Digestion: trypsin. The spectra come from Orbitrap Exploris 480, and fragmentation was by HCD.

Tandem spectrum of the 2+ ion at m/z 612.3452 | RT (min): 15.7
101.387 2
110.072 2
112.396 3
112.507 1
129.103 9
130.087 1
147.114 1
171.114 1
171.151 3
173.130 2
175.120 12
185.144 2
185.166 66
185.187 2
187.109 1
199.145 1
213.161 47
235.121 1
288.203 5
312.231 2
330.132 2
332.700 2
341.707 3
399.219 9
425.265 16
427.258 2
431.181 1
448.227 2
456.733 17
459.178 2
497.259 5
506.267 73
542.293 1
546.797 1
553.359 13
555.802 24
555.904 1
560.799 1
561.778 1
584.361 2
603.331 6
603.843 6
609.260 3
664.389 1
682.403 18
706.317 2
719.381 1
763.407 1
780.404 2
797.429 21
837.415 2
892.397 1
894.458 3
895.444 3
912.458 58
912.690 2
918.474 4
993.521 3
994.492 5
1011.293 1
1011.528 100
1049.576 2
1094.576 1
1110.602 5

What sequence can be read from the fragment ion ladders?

Precursor at m/z 612.3452 and 2+, hence neutral mass 1222.676 Da.

We read the y series from the C-terminus, starting from water plus a proton (19.018):
y1 175.120: +156.102 = R
y2 288.203: +113.083 = L/I
y3 425.265: +137.062 = H
y4 553.359: +128.094 = K
y5 682.403: +129.044 = E
y6 797.429: +115.026 = D
y7 912.458: +115.029 = D
y8 1011.528: +99.070 = V
y9 1110.602: +99.074 = V
From the last y ion to the intact peptide (MH+): 113.08 = L/I

b ladder from the N-terminus, baseline proton = 1.007:
b2 213.161: +212.154 = possibly L/I + V (order not shown)
b3 312.231: +99.070 = V
b4 427.258: +115.027 = D
b(n) 1049.576: +622.318 = residues left unassigned
Step from the final b ion to the whole peptide (MH+ - H2O): 156.10 = R

The peptide LVVDDEKHIR is the match, with a theoretical mass of 1222.667 Da. These steps cannot tell L from I.

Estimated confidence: almost certain, 99%
Explained peaks: 110.072 imm. H | 171.151 internal-VV-CO | 175.120 y1 | 185.166 a2 | 199.145 internal-VV | 213.161 b2 | 288.203 y2 | 312.231 b3 | 330.132 internal-VDD | 332.700 y5-H2O++ | 341.707 y5++ | 399.219 y6++ | 425.265 y3 | 427.258 b4 | 456.733 y7++ | 459.178 internal-VDDE | 497.259 y8-H2O++ | 506.267 y8++ | 546.797 y9-H2O++ | 553.359 y4 | 555.802 y9++ | 664.389 y5-H2O | 682.403 y5 | 780.404 y6-NH3 | 797.429 y6 | 912.458 y7 | 918.474 b8-H2O | 993.521 y8-H2O | 994.492 y8-NH3 | 1011.528 y8 | 1049.576 b9 | 1110.602 y9